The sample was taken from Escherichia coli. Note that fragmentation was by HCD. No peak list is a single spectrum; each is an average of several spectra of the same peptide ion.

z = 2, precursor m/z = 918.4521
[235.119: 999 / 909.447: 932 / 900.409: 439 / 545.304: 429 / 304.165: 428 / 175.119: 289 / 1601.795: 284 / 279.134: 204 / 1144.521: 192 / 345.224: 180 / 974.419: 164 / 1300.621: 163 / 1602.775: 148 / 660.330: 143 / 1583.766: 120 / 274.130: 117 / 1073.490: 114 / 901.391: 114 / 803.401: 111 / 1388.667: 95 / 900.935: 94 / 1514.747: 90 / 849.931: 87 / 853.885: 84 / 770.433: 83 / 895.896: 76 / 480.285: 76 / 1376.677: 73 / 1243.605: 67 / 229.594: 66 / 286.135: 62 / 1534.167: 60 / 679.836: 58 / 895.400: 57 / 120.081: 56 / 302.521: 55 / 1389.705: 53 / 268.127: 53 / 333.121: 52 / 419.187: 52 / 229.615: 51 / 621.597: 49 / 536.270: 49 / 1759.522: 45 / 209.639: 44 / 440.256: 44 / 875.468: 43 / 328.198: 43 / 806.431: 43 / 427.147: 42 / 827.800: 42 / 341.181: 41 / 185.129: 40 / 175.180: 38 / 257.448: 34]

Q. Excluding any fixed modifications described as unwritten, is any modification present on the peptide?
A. Yes. Reportable: carbamidomethylation on C13.

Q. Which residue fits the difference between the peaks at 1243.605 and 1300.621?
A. The distance between the peaks is 57.016, which fits the residue mass of glycine (G), 57.021.

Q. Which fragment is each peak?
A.
m/z 175.12: y1
m/z 974.42: y8
m/z 1073.49: y9
m/z 1144.52: y10
m/z 1243.61: y11
m/z 1300.62: y12
m/z 1514.75: y14
m/z 1601.80: y15
m/z 849.93: y16 2+
m/z 235.12: b2
m/z 536.27: b5
m/z 1583.77: y15-H2O
m/z 909.45: precursor-H2O 2+
m/z 268.13: internal-PST-H2O
m/z 286.14: internal-PST
m/z 1602.78: y15 13C

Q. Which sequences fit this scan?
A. HPSTIGVAVSTGC[Carbamidomethyl]WAHR (prob. 99%)

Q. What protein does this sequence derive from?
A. L(+)-tartrate dehydratase subunit alpha (ttdA, P05847), residues 265 to 281.